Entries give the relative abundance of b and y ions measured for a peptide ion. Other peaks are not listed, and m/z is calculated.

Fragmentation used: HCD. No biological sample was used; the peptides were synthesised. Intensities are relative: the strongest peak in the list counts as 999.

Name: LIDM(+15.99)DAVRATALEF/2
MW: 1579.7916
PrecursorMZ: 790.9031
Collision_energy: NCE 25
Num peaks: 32
166.086 321 y1
227.175 460 b2
295.129 555 y2
342.202 209 b3
408.213 289 y3
479.250 137 y4
489.238 80 b4
501.258 160 b9(2+)
551.782 487 b10(2+)
580.298 68 y5
587.300 994 b11(2+)
604.265 129 b5
620.306 22 y11(2+)
643.842 640 b12(2+)
651.335 35 y6
675.302 103 b6
677.819 31 y12(2+)
708.364 958 b13(2+)
734.361 19 y13(2+)
774.370 148 b7
807.436 471 y7
906.504 162 y8
930.471 183 b8
977.541 186 y9
1001.508 247 b9
1092.568 178 y10
1102.556 540 b10
1173.593 999 b11
1239.604 125 y11
1286.677 993 b12
1354.631 621 y12
1415.720 146 b13

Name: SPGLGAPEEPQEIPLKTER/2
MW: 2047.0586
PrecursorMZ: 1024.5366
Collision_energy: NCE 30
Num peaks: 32
175.119 131 y1
185.092 78 b2
242.114 327 b3
304.162 43 y2
355.198 96 b4
405.209 172 y3
412.219 159 b5
483.256 464 b6
533.304 96 y4
605.843 169 y10(2+)
646.388 42 y5
670.364 47 y11(2+)
709.352 58 b8
743.441 999 y6
783.412 619 y13(2+)
818.931 97 y14(2+)
838.394 205 b9
847.441 99 y15(2+)
856.525 241 y7
903.983 46 y16(2+)
932.494 97 y17(2+)
981.021 78 y18(2+)
985.568 87 y8
1113.626 51 y9
1192.548 23 b12
1210.679 937 y10
1305.632 65 b13
1339.722 149 y11
1468.764 53 y12
1565.817 764 y13
1636.854 50 y14
1693.875 135 y15

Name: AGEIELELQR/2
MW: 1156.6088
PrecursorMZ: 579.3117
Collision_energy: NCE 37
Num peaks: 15
129.066 345 b2
175.119 230 y1
258.108 617 b3
303.178 110 y2
329.698 4 y5(2+)
371.193 65 b4
416.262 306 y3
500.235 24 b5
545.304 385 y4
613.319 10 b6
658.388 718 y5
787.431 999 y6
900.515 361 y7
1029.557 33 y8
1086.579 38 y9

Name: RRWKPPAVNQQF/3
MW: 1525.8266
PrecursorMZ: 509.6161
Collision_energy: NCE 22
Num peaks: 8
166.086 358 y1
294.145 97 y2
446.767 40 b7(2+)
496.301 199 b8(2+)
536.246 32 y4
553.323 383 b9(2+)
617.352 857 b10(2+)
681.381 999 b11(2+)

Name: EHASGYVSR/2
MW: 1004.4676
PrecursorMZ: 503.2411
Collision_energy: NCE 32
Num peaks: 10
175.119 130 y1
262.151 48 y2
267.109 541 b2
338.146 185 b3
361.219 51 y3
438.720 308 y8(2+)
524.283 69 y4
581.304 198 y5
668.336 645 y6
739.373 999 y7